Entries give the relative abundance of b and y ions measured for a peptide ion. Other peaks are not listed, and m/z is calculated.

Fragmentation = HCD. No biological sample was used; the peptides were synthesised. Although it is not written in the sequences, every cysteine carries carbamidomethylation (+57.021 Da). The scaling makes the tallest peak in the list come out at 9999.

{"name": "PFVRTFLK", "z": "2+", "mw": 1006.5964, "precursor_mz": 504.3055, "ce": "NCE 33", "msms": [[147.113, 7499, "y1"], [245.128, 2199, "b2"], [260.197, 2500, "y2"], [301.176, 500, "b5++"], [344.197, 300, "b3"], [374.711, 2700, "b6++"], [382.245, 200, "y6++"], [407.265, 500, "y3"], [431.253, 500, "b7++"], [455.779, 600, "y7++"], [500.298, 1000, "b4"], [508.313, 500, "y4"], [601.346, 1300, "b5"], [664.414, 1400, "y5"], [748.414, 7201, "b6"], [763.482, 6601, "y6"], [861.498, 6899, "b7"], [910.551, 9999, "y7"]]}

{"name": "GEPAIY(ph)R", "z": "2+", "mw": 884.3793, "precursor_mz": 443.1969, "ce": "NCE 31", "msms": [[175.119, 700, "y1"], [187.071, 1100, "b2"], [350.165, 9999, "y5++"], [418.149, 1300, "y2"], [531.233, 4299, "y3"], [602.270, 7201, "y4"], [699.323, 5600, "y5"]]}

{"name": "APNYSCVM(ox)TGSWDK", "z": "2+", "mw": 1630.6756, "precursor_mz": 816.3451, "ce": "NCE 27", "msms": [[147.113, 1363, "y1"], [169.097, 1817, "b2"], [262.140, 1817, "y2"], [283.140, 1817, "b3"], [446.203, 2273, "b4"], [448.219, 909, "y3"], [533.235, 909, "b5"], [535.251, 909, "y4"], [592.273, 1817, "y5"], [675.279, 454, "y11++"], [693.320, 1817, "y6"], [732.300, 909, "y12++"], [780.827, 9999, "y13++"], [792.334, 909, "b7"], [840.356, 2273, "y7"], [939.424, 1817, "y8"], [1099.455, 3181, "y9"], [1186.487, 7270, "y10"], [1349.550, 2727, "y11"], [1463.593, 2273, "y12"], [1485.577, 454, "b13"]]}

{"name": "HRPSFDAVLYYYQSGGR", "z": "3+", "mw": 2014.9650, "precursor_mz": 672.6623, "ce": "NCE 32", "msms": [[175.119, 600, "y1"], [289.162, 1000, "y3"], [294.167, 1100, "b2"], [334.162, 300, "y6++"], [370.677, 3798, "b6++"], [376.194, 2900, "y4"], [406.196, 8700, "b7++"], [415.693, 200, "y7++"], [455.730, 6601, "b8++"], [504.252, 3899, "y5"], [512.272, 3798, "b9++"], [593.804, 1600, "b10++"], [625.320, 200, "b5"], [667.316, 9101, "y6"], [675.336, 500, "b11++"], [740.347, 3601, "b6"], [811.385, 7499, "b7"], [830.379, 9999, "y7"], [910.453, 7900, "b8"], [993.442, 9901, "y8"], [1023.537, 3999, "b9"], [1106.526, 3899, "y9"], [1186.600, 1300, "b10"], [1205.595, 300, "y10"], [1349.664, 200, "b11"]]}

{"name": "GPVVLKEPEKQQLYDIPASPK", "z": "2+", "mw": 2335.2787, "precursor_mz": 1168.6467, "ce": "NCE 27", "msms": [[244.166, 1817, "y2"], [254.150, 909, "b3"], [331.198, 909, "y3"], [353.218, 1817, "b4"], [466.302, 1817, "b5"], [499.287, 9999, "y5"], [612.372, 5454, "y6"], [723.440, 6362, "b7"], [919.507, 909, "b16++"], [1047.068, 1817, "b19++"], [1613.853, 4545, "y14"], [1724.922, 1817, "b15"], [1742.896, 1817, "y15"], [1838.006, 3635, "b16"]]}

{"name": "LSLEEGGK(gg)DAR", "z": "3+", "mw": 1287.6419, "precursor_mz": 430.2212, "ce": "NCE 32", "msms": [[175.119, 1800, "y1"], [201.123, 6801, "b2"], [246.156, 7201, "y2"], [302.164, 1300, "y4++"], [330.675, 1300, "y5++"], [359.186, 1100, "y6++"], [361.183, 4399, "y3"], [423.707, 200, "y7++"], [488.228, 800, "y8++"], [544.770, 400, "y9++"], [603.321, 1999, "y4"], [660.342, 2800, "y5"], [717.364, 9999, "y6"], [846.406, 8100, "y7"], [975.449, 6601, "y8"]]}

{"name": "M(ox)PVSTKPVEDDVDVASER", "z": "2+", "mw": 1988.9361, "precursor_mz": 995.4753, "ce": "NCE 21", "msms": [[175.119, 600, "y1"], [245.095, 800, "b2"], [344.164, 1300, "b3"], [431.196, 800, "b4"], [462.231, 400, "y4"], [532.244, 1100, "b5"], [561.299, 3401, "y5"], [660.339, 6000, "b6"], [676.326, 500, "y6"], [775.394, 1600, "y7"], [823.897, 1200, "y15++"], [873.431, 4599, "y16++"], [890.421, 1500, "y8"], [1005.448, 1100, "y9"], [1100.529, 1200, "b10"], [1134.491, 600, "y10"], [1215.556, 1300, "b11"], [1330.612, 9999, "y12"], [1429.651, 2199, "b13"], [1458.707, 1300, "y13"], [1559.755, 900, "y14"], [1599.757, 500, "b15"], [1646.787, 1400, "y15"]]}

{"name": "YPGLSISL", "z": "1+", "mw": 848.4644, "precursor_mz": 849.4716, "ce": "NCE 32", "msms": [[219.134, 2300, "y2"], [261.123, 3200, "b2"], [318.145, 9999, "b3"], [431.229, 5297, "b4"], [518.261, 5000, "b5"], [631.345, 2800, "b6"], [686.408, 6298, "y7"], [718.377, 1600, "b7"]]}

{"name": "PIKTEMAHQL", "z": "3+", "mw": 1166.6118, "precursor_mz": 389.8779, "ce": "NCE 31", "msms": [[132.102, 9999, "y1"], [211.144, 7997, "b2"], [260.160, 2267, "y2"], [397.219, 6933, "y3"], [440.287, 2400, "b4"], [454.737, 5200, "b8++"], [468.257, 3867, "y4"], [599.297, 4267, "y5"], [728.340, 1866, "y6"], [771.407, 4267, "b7"], [829.387, 7333, "y7"]]}

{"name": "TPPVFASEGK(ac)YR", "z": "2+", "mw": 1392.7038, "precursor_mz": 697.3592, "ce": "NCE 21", "msms": [[175.119, 200, "y1"], [199.108, 3601, "b2"], [296.160, 300, "b3"], [338.182, 200, "y2"], [395.229, 1700, "b4"], [508.288, 200, "y3"], [542.297, 1500, "b5"], [565.309, 1200, "y4"], [598.309, 9999, "y10++"], [613.334, 1600, "b6"], [646.835, 8300, "y11++"], [694.352, 700, "y5"], [700.366, 300, "b7"], [781.384, 2700, "y6"], [829.409, 700, "b8"], [852.421, 3200, "y7"], [886.430, 200, "b9"], [999.489, 3701, "y8"], [1056.536, 600, "b10"], [1098.558, 800, "y9"], [1195.611, 9398, "y10"]]}